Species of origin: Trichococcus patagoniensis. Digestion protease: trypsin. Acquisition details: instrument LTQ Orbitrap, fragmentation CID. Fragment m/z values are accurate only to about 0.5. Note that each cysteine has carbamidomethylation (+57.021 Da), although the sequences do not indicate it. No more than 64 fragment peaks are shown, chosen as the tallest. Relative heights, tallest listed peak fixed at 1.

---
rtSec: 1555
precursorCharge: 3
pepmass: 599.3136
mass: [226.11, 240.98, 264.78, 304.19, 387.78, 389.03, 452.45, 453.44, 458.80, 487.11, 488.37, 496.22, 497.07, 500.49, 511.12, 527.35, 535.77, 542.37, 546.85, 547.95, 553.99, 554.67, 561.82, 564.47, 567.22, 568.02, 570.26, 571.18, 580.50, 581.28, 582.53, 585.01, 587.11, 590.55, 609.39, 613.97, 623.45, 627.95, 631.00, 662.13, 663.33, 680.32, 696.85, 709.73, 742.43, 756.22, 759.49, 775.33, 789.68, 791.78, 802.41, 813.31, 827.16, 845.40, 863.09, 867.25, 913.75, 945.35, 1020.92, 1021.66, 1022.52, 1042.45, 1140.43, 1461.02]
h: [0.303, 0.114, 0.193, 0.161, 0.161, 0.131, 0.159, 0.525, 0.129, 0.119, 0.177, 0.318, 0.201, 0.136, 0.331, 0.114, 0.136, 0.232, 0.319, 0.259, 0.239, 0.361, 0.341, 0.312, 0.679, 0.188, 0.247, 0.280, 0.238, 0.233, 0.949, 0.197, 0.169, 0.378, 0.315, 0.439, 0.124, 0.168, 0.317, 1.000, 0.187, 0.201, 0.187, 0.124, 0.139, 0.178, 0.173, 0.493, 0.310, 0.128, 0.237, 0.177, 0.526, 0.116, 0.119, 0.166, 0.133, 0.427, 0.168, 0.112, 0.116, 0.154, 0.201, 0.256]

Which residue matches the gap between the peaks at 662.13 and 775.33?
A residue mass of 113.08, that of leucine or isoleucine (L/I), matches the observed gap of 113.20.

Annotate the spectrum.
662.13 y6
775.33 y7 +L
945.35 y9 +GL
587.11 y11^2 +EV
756.22 y14^2 +SNH
791.78 y15^2 +A
827.16 y16^2 +A
863.09 y17^2 +A
511.12 b11^2
789.68 b16^2
663.33 y6 iso1

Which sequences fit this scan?
AAAASNHEVGLLDETVAK
Assignment confidence: 99%

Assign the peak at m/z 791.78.
The ion observed at m/z 791.78 is y15^2. It represents the last 15 residues (ASNHEVGLLDETVAK), charge 2+.

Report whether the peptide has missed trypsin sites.
It has none.